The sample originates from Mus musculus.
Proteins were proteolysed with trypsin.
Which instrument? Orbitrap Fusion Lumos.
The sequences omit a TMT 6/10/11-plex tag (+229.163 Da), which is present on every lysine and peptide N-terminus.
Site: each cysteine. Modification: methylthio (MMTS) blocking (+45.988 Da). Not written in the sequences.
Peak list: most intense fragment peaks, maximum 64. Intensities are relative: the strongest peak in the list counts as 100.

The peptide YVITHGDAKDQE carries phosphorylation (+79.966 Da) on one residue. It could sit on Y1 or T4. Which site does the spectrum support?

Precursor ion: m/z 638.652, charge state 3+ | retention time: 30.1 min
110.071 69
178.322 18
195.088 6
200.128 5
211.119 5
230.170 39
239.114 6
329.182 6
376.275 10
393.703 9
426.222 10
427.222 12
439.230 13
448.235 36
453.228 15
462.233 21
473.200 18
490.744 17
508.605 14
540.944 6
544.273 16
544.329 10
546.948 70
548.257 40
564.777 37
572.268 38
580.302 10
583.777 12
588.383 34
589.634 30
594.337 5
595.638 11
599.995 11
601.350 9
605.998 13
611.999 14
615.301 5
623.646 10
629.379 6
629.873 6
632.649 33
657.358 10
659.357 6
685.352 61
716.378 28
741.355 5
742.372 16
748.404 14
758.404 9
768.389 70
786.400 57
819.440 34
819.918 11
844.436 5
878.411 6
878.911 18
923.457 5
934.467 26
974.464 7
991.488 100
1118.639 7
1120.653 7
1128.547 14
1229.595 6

b1 at 473.200, b2 at 572.268 and b3 at 685.352 will fit Y1 but will not fit T4. The site is Y1, that is, Y[Phospho]VITHGDAKDQE.

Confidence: almost certain
Matched peaks: 110.071 H immonium; 195.088 internal-HG; 211.119 internal-TH-28; 230.170 intact tag; 239.114 internal-TH; 453.228 b5-18^2+; 462.233 b5^2+; 473.200 b1; 490.744 b6^2+; 544.273 a2; 544.329 internal-DAK; 548.257 b7^2+; 564.777 y8^2+; 572.268 b2; 583.777 b8^2+; 601.350 internal-KDQ; 605.998 precursor-98^3+; 615.301 y9^2+; 632.649 precursor-18^3+; 657.358 a3; 659.357 internal-DAKD; 685.352 b3; 748.404 y4; 758.404 a4; 768.389 b4-18; 786.400 b4; 819.440 y5; 819.918 b10^2+; 923.457 b5; 934.467 y6; 974.464 y7-17; 991.488 y7; 1128.547 y8; 1229.595 y9